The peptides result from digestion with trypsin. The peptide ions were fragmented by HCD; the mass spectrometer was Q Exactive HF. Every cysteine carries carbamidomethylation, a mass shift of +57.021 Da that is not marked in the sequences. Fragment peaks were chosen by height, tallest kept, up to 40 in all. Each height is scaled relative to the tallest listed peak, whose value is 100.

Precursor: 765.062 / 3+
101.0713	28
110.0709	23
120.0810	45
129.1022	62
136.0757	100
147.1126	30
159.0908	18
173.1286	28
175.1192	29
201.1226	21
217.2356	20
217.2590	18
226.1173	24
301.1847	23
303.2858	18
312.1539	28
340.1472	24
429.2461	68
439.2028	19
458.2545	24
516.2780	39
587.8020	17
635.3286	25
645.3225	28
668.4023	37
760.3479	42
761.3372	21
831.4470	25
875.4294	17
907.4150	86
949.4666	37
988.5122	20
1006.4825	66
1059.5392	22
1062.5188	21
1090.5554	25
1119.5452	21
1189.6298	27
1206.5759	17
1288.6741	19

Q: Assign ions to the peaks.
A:
147.1126	y1
429.2461	y4
516.2780	y5
645.3225	y6
760.3479	y7
907.4150	y8
1006.4825	y9
458.2545	b4
668.4023	b6
587.8020	b10²⁺
129.1022	y1-H2O
173.1286	internal-SL-CO
201.1226	internal-SL
226.1173	internal-PQ
101.0713	immonium Q
120.0810	immonium F
136.0757	immonium Y

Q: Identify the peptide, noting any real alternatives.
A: KTLDPLYQQSLVFDESPQGK (secure)

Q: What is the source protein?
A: Regulating synaptic membrane exocytosis protein 1 (RIMS1, Q86UR5), residues 1598 to 1617.